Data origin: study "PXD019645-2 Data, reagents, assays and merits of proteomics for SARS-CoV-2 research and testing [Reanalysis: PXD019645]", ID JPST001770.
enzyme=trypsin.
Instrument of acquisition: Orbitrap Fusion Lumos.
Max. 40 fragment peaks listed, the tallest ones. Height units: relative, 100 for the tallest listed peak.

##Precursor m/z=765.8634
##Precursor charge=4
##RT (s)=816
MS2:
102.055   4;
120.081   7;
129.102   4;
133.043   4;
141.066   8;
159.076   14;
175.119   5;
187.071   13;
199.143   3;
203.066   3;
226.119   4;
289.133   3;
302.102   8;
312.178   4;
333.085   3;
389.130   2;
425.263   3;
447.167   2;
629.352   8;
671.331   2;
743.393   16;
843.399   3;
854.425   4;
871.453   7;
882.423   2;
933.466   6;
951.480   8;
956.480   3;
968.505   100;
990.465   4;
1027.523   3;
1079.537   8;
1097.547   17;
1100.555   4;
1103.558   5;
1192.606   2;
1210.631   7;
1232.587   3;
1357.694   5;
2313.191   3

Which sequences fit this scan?
GEDSGC[Carbamidomethyl]AALGDC[Carbamidomethyl]KPLTAFLEPQNGFLHR
Estimated probability: 99%
Other possibilities: none in contention

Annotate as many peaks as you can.
ion	m/z
y1 +R	175.119
y2 +H	312.178
y3 +L	425.263
y5 +GF	629.352
y6 +N	743.393
y7 +Q	871.453
y8 +P	968.505
y9 +E	1097.547
y10 +L	1210.631
y11 +F	1357.694
y19++	1100.555
y20 +L	2313.191
y21++ +A	1192.606
b2 +GE	187.071
b4 +DS	389.130
y7-NH3	854.425
y8-NH3	951.480
y9-H2O	1079.537
a2	159.076
DS internal	203.066
PQ internal	226.119
C[Carbamidomethyl]K internal	289.133
GDC[Carbamidomethyl] internal	333.085
Imm-E	102.055
Imm-F	120.081
Imm-C(cam)	133.043

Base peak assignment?
At m/z 968.505: y8, corresponding to the last 8 residues (PQNGFLHR), charge 1+.

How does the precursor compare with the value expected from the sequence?
The calculated m/z comes out at 765.8630, for an error of +0.5 ppm.